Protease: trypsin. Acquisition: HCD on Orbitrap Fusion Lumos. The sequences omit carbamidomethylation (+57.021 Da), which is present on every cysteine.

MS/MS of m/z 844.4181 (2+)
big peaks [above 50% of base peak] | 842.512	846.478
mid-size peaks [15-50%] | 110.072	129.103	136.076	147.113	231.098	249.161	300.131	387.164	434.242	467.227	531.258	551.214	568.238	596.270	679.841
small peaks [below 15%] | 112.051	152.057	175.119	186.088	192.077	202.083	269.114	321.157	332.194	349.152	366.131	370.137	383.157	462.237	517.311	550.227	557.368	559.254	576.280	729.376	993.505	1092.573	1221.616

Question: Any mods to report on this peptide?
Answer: Nope.

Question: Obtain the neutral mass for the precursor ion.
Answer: It comes to 1686.822 Da, via (m/z − 1.00728) × 2.

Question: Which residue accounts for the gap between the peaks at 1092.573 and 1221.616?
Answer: The interval measures 129.043 and matches glutamate (E), residue mass 129.043.

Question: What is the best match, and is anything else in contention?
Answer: TEVHEVEEAFGKGQK (0.99)

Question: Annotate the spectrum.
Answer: y1 = 147.113; y3 = 332.194; y5 = 517.311; y9 = 993.505; y10 = 1092.573; y11 = 1221.616; y12^2 = 679.841; y13^2 = 729.376; b2 = 231.098; b4 = 467.227; b5 = 596.270; y1-H2O = 129.103; immonium H = 110.072

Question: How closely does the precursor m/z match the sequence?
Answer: From the calculated m/z, 844.4179, an error of +0.2 ppm follows.